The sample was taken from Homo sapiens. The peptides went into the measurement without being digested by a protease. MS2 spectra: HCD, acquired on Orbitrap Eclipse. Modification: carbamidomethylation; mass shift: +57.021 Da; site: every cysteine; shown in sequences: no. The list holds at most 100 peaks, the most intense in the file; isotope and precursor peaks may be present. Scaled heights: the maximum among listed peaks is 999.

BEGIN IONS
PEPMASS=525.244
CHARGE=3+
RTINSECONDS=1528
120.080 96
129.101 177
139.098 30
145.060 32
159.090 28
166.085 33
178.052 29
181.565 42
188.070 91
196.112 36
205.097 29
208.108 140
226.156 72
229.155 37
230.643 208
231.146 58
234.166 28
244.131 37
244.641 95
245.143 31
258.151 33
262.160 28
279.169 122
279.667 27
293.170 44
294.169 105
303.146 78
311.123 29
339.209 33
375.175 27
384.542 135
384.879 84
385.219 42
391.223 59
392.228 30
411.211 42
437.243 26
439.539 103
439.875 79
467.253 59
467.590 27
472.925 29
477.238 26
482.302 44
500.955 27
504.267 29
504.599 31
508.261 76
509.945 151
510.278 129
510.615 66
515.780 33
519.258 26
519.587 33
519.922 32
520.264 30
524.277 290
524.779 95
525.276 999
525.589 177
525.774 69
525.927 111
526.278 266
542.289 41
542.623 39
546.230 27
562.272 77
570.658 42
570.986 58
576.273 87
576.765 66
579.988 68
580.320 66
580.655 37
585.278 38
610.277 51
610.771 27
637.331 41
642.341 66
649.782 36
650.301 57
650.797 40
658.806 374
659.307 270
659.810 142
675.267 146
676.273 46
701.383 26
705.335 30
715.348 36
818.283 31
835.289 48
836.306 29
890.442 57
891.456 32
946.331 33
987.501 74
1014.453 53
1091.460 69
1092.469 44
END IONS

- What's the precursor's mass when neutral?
  1572.710 Da, found by subtracting 1.00728 from the m/z and multiplying the difference by 3.

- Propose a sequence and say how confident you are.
  SGLPKKQCPCDHF
P(correct): 0.99
Could also be: n/a

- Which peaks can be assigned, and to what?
  658.81 = y10++ | 659.31 = y10++ M+1 | 675.27 = y5 | 659.81 = y10++ M+2 | 439.54 = y10+++ | 120.08 = imm(F) | 439.88 = y10+++ M+1 | 303.15 = y2 | 1091.46 = y8 | 650.30 = y10-NH3++ | 610.28 = y9++ | 835.29 = y6 | 676.27 = y5 M+1 | 1092.47 = y8 M+1 | 650.80 = y10-NH3++ M+1 | 715.35 = y11++ | 649.78 = y10-H2O++ | 258.15 = b3 | 946.33 = y7-NH3 | 519.59 = precursor-NH3+++ | 166.09 = y1 | 145.06 = b2 | 519.92 = precursor-NH3+++ M+1 | 546.23 = y8++ | 519.26 = precursor-H2O+++ | 477.24 = y11+++